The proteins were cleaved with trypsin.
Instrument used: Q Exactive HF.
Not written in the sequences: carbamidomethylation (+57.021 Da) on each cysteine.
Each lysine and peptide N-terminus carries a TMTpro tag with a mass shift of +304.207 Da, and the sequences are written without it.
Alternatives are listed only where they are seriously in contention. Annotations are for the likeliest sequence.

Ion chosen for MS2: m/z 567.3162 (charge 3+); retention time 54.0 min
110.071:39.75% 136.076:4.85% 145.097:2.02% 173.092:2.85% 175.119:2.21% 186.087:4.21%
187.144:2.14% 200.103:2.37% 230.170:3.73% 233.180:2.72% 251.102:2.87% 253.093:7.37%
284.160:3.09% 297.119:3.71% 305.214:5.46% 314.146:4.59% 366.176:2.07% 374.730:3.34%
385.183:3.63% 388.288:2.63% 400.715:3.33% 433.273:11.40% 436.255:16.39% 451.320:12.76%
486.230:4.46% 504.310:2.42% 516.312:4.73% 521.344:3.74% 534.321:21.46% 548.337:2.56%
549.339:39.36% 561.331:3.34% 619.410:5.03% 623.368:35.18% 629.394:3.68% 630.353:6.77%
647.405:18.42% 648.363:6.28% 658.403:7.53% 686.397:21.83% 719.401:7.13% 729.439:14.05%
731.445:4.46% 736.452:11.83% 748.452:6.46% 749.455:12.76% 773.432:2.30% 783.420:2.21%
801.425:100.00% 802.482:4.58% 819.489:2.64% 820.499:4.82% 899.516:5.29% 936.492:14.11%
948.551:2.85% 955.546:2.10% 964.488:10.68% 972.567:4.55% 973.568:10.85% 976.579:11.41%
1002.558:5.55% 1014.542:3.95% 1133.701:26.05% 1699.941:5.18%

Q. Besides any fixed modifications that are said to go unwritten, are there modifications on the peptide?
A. None.

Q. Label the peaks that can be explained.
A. imm. H (110.07) | imm. Y (136.08) | HD internal (253.09) | whole tag (305.21) | LHD internal (366.18) | b1 (436.26) | y1 (451.32) | a2 (521.34) | y2-H2O (548.34) | b2 (549.34) | y3 (623.37) | a3 (658.40) | b3 (686.40) | y4 (736.45) | a4 (773.43) | b4-H2O (783.42) | b4 (801.43) | y5 (899.52) | a5 (936.49) | b5 (964.49) | y6 (1014.54) | precursor (1699.94)

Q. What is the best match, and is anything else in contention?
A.
#1 MLHDYIGDK: 99%

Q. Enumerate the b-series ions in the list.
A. b1, b2, b3, b4 and b5.

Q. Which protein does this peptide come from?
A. Aminopeptidase (Npepps, F1M9V7), residues 448 to 456.

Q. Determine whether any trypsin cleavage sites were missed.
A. No, none.

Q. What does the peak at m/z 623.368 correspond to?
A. m/z 623.368 is labelled y3, which refers to the last 3 residues (GDK), charge 1+.